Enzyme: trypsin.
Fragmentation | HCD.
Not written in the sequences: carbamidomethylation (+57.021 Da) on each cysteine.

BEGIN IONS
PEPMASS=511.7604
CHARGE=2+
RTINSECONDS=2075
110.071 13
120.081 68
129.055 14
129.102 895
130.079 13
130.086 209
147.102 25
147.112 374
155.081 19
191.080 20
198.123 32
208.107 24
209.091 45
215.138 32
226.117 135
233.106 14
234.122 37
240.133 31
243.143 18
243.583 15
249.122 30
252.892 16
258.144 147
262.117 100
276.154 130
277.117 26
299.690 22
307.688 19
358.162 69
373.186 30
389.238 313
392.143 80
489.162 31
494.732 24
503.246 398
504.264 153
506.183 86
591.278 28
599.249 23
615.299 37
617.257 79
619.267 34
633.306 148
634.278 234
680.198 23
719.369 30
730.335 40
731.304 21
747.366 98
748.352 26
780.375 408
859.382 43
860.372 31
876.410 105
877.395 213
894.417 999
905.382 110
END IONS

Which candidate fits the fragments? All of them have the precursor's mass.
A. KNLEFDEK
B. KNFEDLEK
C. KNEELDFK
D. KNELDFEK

Answer: B
Totals of matched b and y ions: 7 for A, 11 for B, 5 for C and 7 for D.

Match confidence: 0.99
Peak annotations: 147.112 [y1 +K], 276.154 [y2 +E], 389.238 [y3 +L], 504.264 [y4 +D], 633.306 [y5 +E], 780.375 [y6 +F], 894.417 [y7 +N], 243.143 [b2 +KN], 634.278 [b5 +FED], 747.366 [b6 +L], 876.410 [b7 +E], 129.102 [y1-18], 130.086 [y1-17], 258.144 [y2-18], 615.299 [y5-18], 877.395 [y7-17], 226.117 [b2-17], 373.186 [b3-17], 617.257 [b5-17], 730.335 [b6-17], 859.382 [b7-17], 719.369 [a6], 503.246 [prec-17^2], 234.122 [int. NF-28], 249.122 [int. FE-28], 262.117 [int. NF], 277.117 [int. FE], 358.162 [int. EDL], 392.143 [int. FED], 506.183 [int. NFED], 120.081 [immonium F]